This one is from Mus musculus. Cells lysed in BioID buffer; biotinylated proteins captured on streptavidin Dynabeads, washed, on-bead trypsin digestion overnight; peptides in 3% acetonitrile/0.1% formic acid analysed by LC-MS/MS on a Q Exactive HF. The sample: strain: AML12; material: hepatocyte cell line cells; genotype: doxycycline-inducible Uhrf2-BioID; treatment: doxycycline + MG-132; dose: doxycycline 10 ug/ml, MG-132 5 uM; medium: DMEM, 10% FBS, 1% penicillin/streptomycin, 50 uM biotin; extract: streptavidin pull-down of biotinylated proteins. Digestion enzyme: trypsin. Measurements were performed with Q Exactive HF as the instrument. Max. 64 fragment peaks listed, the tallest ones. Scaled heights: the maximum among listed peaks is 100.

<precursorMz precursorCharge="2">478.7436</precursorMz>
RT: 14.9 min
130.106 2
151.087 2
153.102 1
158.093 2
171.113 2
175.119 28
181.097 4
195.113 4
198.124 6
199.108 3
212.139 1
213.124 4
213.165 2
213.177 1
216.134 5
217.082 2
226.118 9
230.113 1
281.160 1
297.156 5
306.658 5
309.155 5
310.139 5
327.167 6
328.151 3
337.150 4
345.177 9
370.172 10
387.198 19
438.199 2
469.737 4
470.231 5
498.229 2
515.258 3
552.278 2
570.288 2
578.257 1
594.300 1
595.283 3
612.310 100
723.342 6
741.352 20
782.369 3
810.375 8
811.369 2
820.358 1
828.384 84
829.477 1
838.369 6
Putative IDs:
1. KSEPQPDR | 99%
Chemical formula: C39H65N13O15; Calculated mass: 955.4723 Da; Error: +0.4 ppm; Explained intensity: 86%; Source protein: Proliferation marker protein Ki-67 (Mki67, E9PVX6); Residues: 249-256; Species: Mus musculus; Neutral mass: 955.473 Da
Fragment assignments:
158.093  y1-NH3
175.119  y1
198.124  b2-H2O
199.108  b2-NH3
216.134  b2
217.082  int(SE)
226.118  int(PQ)
306.658  y5 2+
327.167  b3-H2O
328.151  b3-NH3
345.177  b3
370.172  y3-NH3
387.198  y3
438.199  int(PQPD)
469.737  parent-H2O 2+
470.231  parent-NH3 2+
498.229  y4-NH3
515.258  y4
552.278  b5-H2O
570.288  b5
594.300  y5-H2O
595.283  y5-NH3
612.310  y5
723.342  y6-H2O
741.352  y6
782.369  b7
810.375  y7-H2O
828.384  y7